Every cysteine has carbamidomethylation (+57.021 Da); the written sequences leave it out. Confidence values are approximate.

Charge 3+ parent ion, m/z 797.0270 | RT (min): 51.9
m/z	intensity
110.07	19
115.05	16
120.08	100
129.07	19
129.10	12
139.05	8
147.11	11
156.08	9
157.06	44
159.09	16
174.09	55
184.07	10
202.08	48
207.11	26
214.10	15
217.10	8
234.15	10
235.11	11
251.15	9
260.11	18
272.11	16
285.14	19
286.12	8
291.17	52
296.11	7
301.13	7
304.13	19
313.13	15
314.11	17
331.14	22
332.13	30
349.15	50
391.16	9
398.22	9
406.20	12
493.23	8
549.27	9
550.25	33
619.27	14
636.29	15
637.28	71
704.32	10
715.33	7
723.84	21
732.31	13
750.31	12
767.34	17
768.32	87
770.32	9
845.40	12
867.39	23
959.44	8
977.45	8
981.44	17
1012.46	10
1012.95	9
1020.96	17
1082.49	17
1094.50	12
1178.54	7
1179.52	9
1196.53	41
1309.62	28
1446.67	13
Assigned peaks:
110.07 → immonium H
120.08 → immonium F
129.10 → y1-18
147.11 → y1
159.09 → immonium W
174.09 → a2
184.07 → b2-18
202.08 → b2
207.11 → internal SF-28
217.10 → internal SF-18
234.15 → y2
235.11 → internal SF
251.15 → internal HL
285.14 → internal FH
291.17 → y3
331.14 → b3-18
332.13 → b3-17
349.15 → b3
398.22 → internal FHL
406.20 → y4
493.23 → y5
550.25 → y6
619.27 → y7-18
637.28 → y7
715.33 → y14-17(2+)
723.84 → y14(2+)
750.31 → y8-18
768.32 → y8
867.39 → y9
977.45 → y18(2+)
981.44 → y10
1020.96 → y19(2+)
1082.49 → y11
1094.50 → y20(2+)
1196.53 → y12
1309.62 → y13
1446.67 → y14
Interpretation: NSFSSSWFHLNTNVMSGSN(deam)GSK
Match confidence: confident
Competing matches: n/a
Modified residues: deamidation on N19
Elemental formula: C102H149N29O36S
Error: +6.3 ppm
From protein: ADP-ribose pyrophosphatase, mitochondrial (NUDT9, Q9BW91)
Location: 37-58
Organism: Homo sapiens
Measured neutral mass: 2388.059 Da
Residues whose order the peaks leave open: N1-S2, S5-F8

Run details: organism=Homo sapiens. Digested with trypsin. Fragmentation = HCD.